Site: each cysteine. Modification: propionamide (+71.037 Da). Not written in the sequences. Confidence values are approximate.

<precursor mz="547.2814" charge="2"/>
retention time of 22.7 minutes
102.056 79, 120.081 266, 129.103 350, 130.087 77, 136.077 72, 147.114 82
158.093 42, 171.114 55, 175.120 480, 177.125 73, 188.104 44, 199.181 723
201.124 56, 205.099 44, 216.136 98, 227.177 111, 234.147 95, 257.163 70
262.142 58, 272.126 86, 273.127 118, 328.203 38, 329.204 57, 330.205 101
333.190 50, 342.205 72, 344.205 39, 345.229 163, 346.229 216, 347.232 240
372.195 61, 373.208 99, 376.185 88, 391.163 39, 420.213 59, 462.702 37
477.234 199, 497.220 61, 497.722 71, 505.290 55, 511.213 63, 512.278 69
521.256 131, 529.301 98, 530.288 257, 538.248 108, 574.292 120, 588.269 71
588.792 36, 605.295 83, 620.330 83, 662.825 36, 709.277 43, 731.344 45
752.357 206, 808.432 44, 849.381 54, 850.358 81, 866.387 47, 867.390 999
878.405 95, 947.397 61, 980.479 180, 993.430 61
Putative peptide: LIDFQTNDK [confident, 99%]
Calculated monoisotopic mass: 1092.5451 Da
Share of listed intensity explained: 47%
Bonds covered: 8 of 8
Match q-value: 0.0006
Measured neutral mass: 1092.548 Da
Order taken from the database: none
Peak annotations: F immonium 120.081; y1-H2O 129.103; y1-NH3 130.087; y1 147.114; a2 199.181; b2 227.177; y2 262.142; b3 342.205; y3 376.185; int(DFQ) 391.163; y4 477.234; y5-NH3 588.269; y5 605.295; y6 752.357; y7-H2O 849.381; y7-NH3 850.358; y7 867.390; y8 980.479

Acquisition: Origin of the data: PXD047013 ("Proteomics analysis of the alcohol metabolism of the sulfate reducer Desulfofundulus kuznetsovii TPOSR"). Species sampled: Desulfofundulus sp. TPOSR. Recorded for this sample: strain: TPOSR (DSM 110707); genome: GCF_011393055.1; material: cells; treatment: lactate (20 mM) as electron donor; time: mid-exponential phase. Enzyme used for proteolysis: trypsin. Acquisition: HCD on Orbitrap Exploris 480.